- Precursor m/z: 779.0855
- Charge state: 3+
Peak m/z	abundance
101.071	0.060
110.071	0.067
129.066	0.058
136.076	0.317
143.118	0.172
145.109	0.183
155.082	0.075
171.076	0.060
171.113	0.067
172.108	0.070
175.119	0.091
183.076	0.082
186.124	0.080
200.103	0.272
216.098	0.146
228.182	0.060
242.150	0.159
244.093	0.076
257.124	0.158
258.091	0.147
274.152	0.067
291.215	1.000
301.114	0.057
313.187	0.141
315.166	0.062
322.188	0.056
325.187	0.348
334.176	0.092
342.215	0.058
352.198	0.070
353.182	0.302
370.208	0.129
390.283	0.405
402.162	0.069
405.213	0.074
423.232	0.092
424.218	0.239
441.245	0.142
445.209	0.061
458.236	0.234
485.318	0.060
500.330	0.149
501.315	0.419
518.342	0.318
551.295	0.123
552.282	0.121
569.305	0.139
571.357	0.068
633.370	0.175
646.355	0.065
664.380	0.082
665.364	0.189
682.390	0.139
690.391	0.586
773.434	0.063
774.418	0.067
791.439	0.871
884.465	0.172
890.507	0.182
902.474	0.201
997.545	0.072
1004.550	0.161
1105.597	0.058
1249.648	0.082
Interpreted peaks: 291.215 y1 +K[+144.1021]; 390.283 y2 +V; 518.342 y3 +Q; 633.370 y4 +D; 690.391 y5 +G; 791.439 y6 +T; 890.507 y7 +V; 1004.550 y8 +N; 1105.597 y9 +T; 1249.648 y11 +GS; 200.103 b2 +QA; 257.124 b3 +G; 370.208 b4 +I; 441.245 b5 +A; 569.305 b6 +Q; 682.390 b7 +L; 902.474 b9 +YG; 500.330 y3-H2O; 501.315 y3-NH3; 773.434 y6-H2O; 774.418 y6-NH3; 183.076 b2-NH3; 352.198 b4-H2O; 353.182 b4-NH3; 423.232 b5-H2O; 424.218 b5-NH3; 551.295 b6-H2O; 552.282 b6-NH3; 664.380 b7-H2O; 665.364 b7-NH3; 884.465 b9-H2O; 997.545 b10-H2O; 101.071 a1; 172.108 a2; 342.215 a4; 129.066 int(AG); 143.118 int(GI-CO); 171.113 int(GI); 216.098 int(TN); 242.150 int(QL); 244.093 int(DQ); 301.114 int(GDQ); 313.187 int(IAQ); 315.166 int(TNV); 334.176 int(LYG); 402.162 int(TGDQ); 405.213 int(QLY); 136.076 imm Y; 145.109 whole tag
Candidate sequences:
- QAGIAQLYGIAGSTNVTGDQVK[+144.1021] (prob. 99%)
Modifications: an iTRAQ 4-plex tag on K22; Chemical formula: C98[13C]3H167N28[15N]O34; Calculated mass: 2334.2301 Da; Precursor mass error: +1.9 ppm; Intensity explained: 86%; Bond coverage: 17 of 21; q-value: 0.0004; Source protein: Fructose-1,6-bisphosphatase 1 (Fbp1, Q9QXD6); Position in protein: 51-72; Species: Mus musculus; Observed mass: 2334.235 Da

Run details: Taxonomy: Mus musculus. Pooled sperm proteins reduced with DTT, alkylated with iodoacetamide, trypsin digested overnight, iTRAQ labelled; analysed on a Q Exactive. Conditions of this sample: material: sperm; itraq mix: Cmtm4 knockout and wild type. Protein cleavage by trypsin. Source instrument: Q Exactive.